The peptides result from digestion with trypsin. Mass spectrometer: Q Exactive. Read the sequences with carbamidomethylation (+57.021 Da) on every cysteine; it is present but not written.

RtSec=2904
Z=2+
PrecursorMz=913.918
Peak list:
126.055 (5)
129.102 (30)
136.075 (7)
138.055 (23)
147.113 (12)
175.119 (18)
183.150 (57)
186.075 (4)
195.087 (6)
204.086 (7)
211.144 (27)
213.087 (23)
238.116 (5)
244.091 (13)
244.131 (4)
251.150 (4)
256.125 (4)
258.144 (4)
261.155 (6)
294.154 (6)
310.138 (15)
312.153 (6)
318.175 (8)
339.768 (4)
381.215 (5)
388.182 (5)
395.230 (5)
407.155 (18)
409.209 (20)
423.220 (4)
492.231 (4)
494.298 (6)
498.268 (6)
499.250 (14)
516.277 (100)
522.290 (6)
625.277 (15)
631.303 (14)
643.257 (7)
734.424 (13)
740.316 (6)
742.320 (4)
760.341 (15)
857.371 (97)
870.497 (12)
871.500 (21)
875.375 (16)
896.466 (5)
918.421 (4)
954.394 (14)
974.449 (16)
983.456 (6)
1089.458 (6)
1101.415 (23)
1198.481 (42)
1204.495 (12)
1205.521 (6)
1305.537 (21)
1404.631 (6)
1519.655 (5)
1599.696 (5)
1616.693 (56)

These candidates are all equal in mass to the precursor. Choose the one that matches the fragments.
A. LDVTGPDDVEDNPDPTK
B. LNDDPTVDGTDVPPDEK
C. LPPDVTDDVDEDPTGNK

Answer: C
The b and y ion matches total 2 for A, 3 for B and 18 for C.

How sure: very high, 99%
Peak assignments:
y1-18 129.102
y1 147.113
a2 183.150
b2 211.144
internal PD 213.087
y2-17 244.131
y2 261.155
internal PPD 310.138
internal PDV 312.153
y3 318.175
a4 395.230
internal PPDV 409.209
b4 423.220
a5 494.298
y5-18 498.268
y5-17 499.250
y5 516.277
b5 522.290
internal PPDVTD 625.277
y6 631.303
internal PDVTDD 643.257
y7 760.341
y16^2 857.371
y8 875.375
y9 974.449
y10 1089.458
y11 1204.495
y12 1305.537
y13 1404.631
y14 1519.655
y15 1616.693